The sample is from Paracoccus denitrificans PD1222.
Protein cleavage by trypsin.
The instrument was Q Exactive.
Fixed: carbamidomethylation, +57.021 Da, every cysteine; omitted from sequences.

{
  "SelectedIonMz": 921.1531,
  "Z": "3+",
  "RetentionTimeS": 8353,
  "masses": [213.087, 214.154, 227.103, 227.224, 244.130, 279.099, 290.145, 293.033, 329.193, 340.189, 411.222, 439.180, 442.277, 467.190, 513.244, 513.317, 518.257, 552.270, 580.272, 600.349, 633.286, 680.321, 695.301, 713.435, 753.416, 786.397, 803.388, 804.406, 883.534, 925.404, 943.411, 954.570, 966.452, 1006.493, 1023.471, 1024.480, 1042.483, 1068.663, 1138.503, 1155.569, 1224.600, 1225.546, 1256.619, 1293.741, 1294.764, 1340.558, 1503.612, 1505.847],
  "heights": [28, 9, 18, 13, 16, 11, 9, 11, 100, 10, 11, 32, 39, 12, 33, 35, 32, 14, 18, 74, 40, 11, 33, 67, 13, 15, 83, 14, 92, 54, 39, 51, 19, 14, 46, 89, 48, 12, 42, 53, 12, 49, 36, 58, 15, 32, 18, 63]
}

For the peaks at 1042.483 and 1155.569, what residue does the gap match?
It works out to 113.086, which fits leucine or isoleucine (L/I) (residue mass 113.084).

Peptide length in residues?
26 amino acid residues.

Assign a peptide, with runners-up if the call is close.
1. DVHDIDFTVLTPDPELAGLISALPGR: very high

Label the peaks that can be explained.
213.087 int. PD, 227.103 int. PE, 329.193 y3+, 340.189 int. PEL, 411.222 int. PELA, 439.180 int. PDPE, 442.277 y4+, 467.190 b4+, 513.317 y5+, 552.270 int. PDPEL, 580.272 b5+, 600.349 y6+, 695.301 b6+, 713.435 y7+, 753.416 y15++, 883.534 y9+, 925.404 b8-H2O+, 943.411 b8+, 954.570 y10+, 1024.480 b9-H2O+, 1042.483 b9+, 1155.569 b10+, 1256.619 b11+, 1293.741 y13+, 1505.847 y15+

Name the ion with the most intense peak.
m/z 329.193 is labelled y3+, which refers to the last 3 residues (PGR), charge 1+.